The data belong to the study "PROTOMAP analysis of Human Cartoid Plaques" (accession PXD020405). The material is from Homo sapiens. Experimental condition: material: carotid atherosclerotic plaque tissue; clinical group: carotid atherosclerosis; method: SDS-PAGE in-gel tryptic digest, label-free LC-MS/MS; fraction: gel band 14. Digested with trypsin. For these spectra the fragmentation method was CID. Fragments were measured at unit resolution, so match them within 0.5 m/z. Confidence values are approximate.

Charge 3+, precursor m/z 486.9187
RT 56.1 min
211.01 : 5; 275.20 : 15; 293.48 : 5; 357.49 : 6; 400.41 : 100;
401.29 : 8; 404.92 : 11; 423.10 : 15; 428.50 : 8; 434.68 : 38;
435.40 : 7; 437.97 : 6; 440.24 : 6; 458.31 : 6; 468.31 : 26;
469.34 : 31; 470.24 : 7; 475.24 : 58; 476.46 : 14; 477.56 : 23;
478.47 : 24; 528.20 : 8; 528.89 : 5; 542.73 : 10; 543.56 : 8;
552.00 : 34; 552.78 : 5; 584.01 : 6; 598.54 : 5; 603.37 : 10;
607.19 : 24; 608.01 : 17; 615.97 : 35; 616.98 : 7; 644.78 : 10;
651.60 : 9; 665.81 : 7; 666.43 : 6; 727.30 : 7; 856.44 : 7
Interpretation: (+27.99)-EAQEKLEQAEKK (80%)
Annotated peaks: b2-H2O+ = 211.01 | y2+ = 275.20 | y7++ = 423.10 | y11+++ = 434.68 | b4-H2O+ = 468.31 | y4+ = 475.24 | y8-H2O++ = 478.47 | b9++ = 528.20 | y9-H2O++ = 542.73 | y9++ = 552.00 | y5+ = 603.37 | y10++ = 615.97 | y11++ = 651.60 | b6+ = 727.30 | b7+ = 856.44